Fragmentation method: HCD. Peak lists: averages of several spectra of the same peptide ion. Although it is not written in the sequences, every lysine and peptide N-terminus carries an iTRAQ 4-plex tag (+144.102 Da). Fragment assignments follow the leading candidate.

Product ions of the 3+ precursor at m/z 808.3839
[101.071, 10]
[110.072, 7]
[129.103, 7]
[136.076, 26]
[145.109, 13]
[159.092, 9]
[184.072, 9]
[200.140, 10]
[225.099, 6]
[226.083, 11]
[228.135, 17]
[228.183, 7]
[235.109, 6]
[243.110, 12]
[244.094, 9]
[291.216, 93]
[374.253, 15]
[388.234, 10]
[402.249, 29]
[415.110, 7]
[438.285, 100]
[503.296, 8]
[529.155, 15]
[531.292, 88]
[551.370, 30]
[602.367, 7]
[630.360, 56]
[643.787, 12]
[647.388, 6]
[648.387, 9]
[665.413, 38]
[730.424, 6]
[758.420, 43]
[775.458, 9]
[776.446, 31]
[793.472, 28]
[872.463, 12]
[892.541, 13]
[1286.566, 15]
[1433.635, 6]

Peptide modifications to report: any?
Yes, as follows: phosphorylation on S8.

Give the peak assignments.
- 101.07: imm Q
- 145.11: intact tag
- 200.14: int. VQ-CO
- 228.14: int. VQ
- 243.11: int. QN
- 291.22: y1
- 374.25: a3
- 402.25: b3
- 438.29: y2
- 503.30: a4
- 531.29: b4
- 551.37: y3
- 602.37: a5
- 630.36: b5
- 648.39: y4-NH3
- 665.41: y4
- 730.42: a6
- 758.42: b6
- 776.45: y5-NH3
- 793.47: y5
- 872.46: b7
- 892.54: y6
- 1286.57: b11-H3PO4
- 1433.64: b12-H3PO4

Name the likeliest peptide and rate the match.
  SGLEVQNS(ph)DDDFVQNLFK 0.99

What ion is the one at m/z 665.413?
Peak at m/z 665.413, assigned y4: the last 4 residues (NLFK), charge 1+.